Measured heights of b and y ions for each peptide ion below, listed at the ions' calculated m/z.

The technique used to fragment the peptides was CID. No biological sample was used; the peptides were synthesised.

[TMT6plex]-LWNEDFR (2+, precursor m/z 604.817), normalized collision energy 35
m/z 175.12 intensidad 20 "y1" | m/z 322.19 intensidad 999 "y2" | m/z 343.25 intensidad 60 "b1" | m/z 437.21 intensidad 40 "y3" | m/z 529.33 intensidad 40 "b2" | m/z 643.38 intensidad 30 "b3"
m/z 680.30 intensidad 10 "y5" | m/z 772.42 intensidad 80 "b4" | m/z 866.38 intensidad 60 "y6" | m/z 887.45 intensidad 979 "b5" | m/z 1034.51 intensidad 40 "b6"

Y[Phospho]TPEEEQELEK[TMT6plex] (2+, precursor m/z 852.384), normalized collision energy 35
m/z 376.28 intensidad 120 "y1" | m/z 505.32 intensidad 100 "y2" | m/z 571.18 intensidad 20 "b4" | m/z 618.40 intensidad 100 "y3" | m/z 680.35 intensidad 999 "y9^2+" | m/z 700.22 intensidad 20 "b5"
m/z 730.87 intensidad 20 "y10^2+" | m/z 747.45 intensidad 70 "y4" | m/z 829.27 intensidad 50 "b6" | m/z 875.50 intensidad 50 "y5" | m/z 957.32 intensidad 30 "b7" | m/z 1004.55 intensidad 60 "y6"
m/z 1086.37 intensidad 40 "b8" | m/z 1133.59 intensidad 60 "y7" | m/z 1199.45 intensidad 40 "b9" | m/z 1328.49 intensidad 60 "b10" | m/z 1359.68 intensidad 10 "y9"

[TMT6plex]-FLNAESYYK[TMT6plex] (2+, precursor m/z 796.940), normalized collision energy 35
m/z 376.28 intensidad 400 "y1" | m/z 377.24 intensidad 689 "b1" | m/z 490.32 intensidad 420 "b2" | m/z 539.34 intensidad 480 "y2" | m/z 604.37 intensidad 599 "b3" | m/z 675.40 intensidad 400 "b4"
m/z 702.40 intensidad 300 "y3" | m/z 789.43 intensidad 999 "y4" | m/z 804.45 intensidad 470 "b5" | m/z 891.48 intensidad 240 "b6" | m/z 918.48 intensidad 430 "y5" | m/z 989.51 intensidad 400 "y6"
m/z 1054.54 intensidad 220 "b7" | m/z 1103.56 intensidad 619 "y7" | m/z 1216.64 intensidad 509 "y8" | m/z 1217.60 intensidad 569 "b8"

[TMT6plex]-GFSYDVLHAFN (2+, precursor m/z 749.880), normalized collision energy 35
m/z 488.23 intensidad 70 "y4" | m/z 521.29 intensidad 40 "b3" | m/z 574.80 intensidad 799 "b8^2+" | m/z 601.31 intensidad 40 "y5" | m/z 610.32 intensidad 999 "b9^2+" | m/z 683.85 intensidad 320 "b10^2+"
m/z 684.36 intensidad 250 "b4" | m/z 700.38 intensidad 50 "y6" | m/z 799.38 intensidad 240 "b5" | m/z 898.45 intensidad 220 "b6" | m/z 1011.53 intensidad 609 "b7" | m/z 1148.59 intensidad 20 "b8"

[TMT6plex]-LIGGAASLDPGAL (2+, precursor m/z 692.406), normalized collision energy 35
m/z 357.21 intensidad 500 "y4" | m/z 456.34 intensidad 29 "b2" | m/z 472.24 intensidad 220 "y5" | m/z 585.32 intensidad 15 "y6" | m/z 641.42 intensidad 44 "b5" | m/z 672.36 intensidad 44 "y7"
m/z 712.46 intensidad 88 "b6" | m/z 743.39 intensidad 29 "y8" | m/z 799.49 intensidad 44 "b7" | m/z 912.57 intensidad 338 "b8" | m/z 928.47 intensidad 29 "y11" | m/z 1027.60 intensidad 999 "b9"

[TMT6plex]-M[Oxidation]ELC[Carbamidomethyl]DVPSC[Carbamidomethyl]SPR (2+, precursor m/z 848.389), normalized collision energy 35
m/z 272.17 intensidad 154 "y2" | m/z 703.32 intensidad 230 "y6" | m/z 802.39 intensidad 999 "y7" | m/z 894.39 intensidad 461 "b5" | m/z 993.46 intensidad 77 "b6" | m/z 1190.53 intensidad 154 "y10"
m/z 1424.61 intensidad 154 "b10" | m/z 1521.66 intensidad 77 "b11"